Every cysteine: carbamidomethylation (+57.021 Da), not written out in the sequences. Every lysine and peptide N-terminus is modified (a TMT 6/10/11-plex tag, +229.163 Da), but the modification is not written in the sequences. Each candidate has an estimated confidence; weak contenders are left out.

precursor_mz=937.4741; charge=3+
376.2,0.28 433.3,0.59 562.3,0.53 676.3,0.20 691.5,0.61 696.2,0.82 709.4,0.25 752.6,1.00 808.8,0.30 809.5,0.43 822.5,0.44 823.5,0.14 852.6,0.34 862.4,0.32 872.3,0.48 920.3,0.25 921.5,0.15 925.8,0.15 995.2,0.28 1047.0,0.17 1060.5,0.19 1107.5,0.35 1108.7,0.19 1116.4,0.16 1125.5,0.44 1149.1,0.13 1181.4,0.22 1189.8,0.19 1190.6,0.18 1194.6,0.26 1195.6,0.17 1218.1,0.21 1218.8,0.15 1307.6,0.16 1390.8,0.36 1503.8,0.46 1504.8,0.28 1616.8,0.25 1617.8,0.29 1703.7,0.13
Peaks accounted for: 376.2 (y1) | 433.3 (y2) | 562.3 (y3) | 691.5 (y4) | 822.5 (y5) | 1107.5 (y8) | 1194.6 (y9) | 1307.6 (y10) | 676.3 (b4) | 862.4 (b5) | 696.2 (b10(2+)) | 1503.8 (b11) | 752.6 (b11(2+)) | 1616.8 (b12) | 808.8 (b12(2+)) | 1703.7 (b13) | 852.6 (b13(2+)) | 995.2 (b16(2+)) | 1060.5 (b17(2+)) | 1125.5 (b18(2+)) | 1189.8 (b19(2+)) | 1218.1 (b20(2+)) | 872.3 (b14-H2O(2+)) | 823.5 (y5 isotope) | 1108.7 (y8 isotope) | 1195.6 (y9 isotope) | 1504.8 (b11 isotope) | 1617.8 (b12 isotope)
Candidate: LADFWGNNNEILSGLDMEEGK
Confidence: firm
PTMs: only the fixed ones
Molecular formula: C118[13C]8H194N28[15N]2O40S
Bond coverage: 11 of 20
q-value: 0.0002
From protein: Transport and Golgi organization protein 2 homolog (TANGO2, Q6ICL3)
Location: 36-56
Organism: Homo sapiens
Observed mass: 2809.400 Da
Order not shown by the fragments: L1-F4, G6-E10, G14-D16

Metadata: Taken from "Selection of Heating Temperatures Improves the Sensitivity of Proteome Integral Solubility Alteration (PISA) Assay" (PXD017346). Origin (species): Homo sapiens. Sample details: material: cell line lysate. Protein digestion was performed with trypsin. Acquisition: CID on Orbitrap Fusion. Fragments were measured at unit resolution, so match them within 0.5 m/z.